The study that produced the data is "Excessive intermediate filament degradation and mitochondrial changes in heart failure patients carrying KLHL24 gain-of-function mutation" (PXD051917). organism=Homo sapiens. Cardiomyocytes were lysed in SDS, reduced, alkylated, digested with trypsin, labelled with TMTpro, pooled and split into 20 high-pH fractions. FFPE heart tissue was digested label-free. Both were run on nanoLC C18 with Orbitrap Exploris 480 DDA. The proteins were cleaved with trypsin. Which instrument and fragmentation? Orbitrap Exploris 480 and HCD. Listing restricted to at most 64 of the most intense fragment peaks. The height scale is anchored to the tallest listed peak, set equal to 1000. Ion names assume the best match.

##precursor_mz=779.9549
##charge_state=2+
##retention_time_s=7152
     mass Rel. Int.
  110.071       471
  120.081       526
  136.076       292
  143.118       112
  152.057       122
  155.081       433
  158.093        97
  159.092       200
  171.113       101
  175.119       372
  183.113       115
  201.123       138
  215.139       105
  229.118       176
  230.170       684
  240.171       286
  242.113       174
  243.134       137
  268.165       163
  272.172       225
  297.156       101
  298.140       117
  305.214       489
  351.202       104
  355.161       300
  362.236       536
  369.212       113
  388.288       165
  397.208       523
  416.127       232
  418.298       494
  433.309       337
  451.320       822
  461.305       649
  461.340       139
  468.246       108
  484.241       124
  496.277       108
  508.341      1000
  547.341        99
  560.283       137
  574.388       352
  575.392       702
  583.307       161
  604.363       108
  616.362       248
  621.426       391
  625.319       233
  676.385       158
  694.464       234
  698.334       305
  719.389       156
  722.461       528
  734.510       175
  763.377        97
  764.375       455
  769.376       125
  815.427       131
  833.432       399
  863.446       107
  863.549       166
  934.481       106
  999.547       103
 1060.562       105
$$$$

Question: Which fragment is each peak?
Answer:
b3	298.140
cleaved tag	305.214
b4	355.161
y1-H2O	433.309
y1	451.320
b5	468.246
y2	508.341
y3	621.426
y4	734.510
y5	863.549

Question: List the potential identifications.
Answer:
1. (+42.01)-ASPGIEVELLGK(+304.21) (very strong, 99%)

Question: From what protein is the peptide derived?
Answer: Up-regulator of cell proliferation (URGCP, Q8TCY9), residues 2 to 13.

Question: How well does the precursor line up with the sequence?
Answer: Referenced to the computed m/z of 779.9542, the error is +0.9 ppm.

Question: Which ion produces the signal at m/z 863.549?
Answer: The m/z 863.549 peak is y5, meaning the last 5 residues (ELLGK), charge 1+.

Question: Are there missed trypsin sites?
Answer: The peptide contains none.